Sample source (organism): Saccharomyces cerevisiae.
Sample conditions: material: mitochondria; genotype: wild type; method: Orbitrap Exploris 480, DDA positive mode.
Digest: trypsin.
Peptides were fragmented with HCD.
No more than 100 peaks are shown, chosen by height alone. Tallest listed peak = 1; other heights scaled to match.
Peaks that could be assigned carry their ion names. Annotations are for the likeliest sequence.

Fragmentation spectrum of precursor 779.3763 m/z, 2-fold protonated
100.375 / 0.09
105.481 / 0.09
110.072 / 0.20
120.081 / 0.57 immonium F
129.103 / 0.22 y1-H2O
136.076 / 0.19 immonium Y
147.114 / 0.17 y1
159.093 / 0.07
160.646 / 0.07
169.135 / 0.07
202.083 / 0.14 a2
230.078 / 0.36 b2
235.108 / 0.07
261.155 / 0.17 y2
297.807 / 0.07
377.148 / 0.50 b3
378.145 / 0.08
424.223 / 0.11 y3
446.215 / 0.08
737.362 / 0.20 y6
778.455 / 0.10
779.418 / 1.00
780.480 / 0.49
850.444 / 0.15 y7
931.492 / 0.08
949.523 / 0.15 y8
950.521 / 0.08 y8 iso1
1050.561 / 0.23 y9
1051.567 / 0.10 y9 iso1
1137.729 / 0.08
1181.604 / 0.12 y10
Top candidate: NDFMTVLNAQYNK
Probability correct: 0.99
Molecular formula: C68H104N18O22S; Calculated monoisotopic mass: 1556.7293 Da; Precursor mass error: +5.6 ppm; Bond coverage: 9 of 12; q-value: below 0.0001; Protein: Mitochondrial aspartate-glutamate transporter AGC1 (AGC1, Q12482); Order not fixed by the main ion series: N1-D2, N8-Q10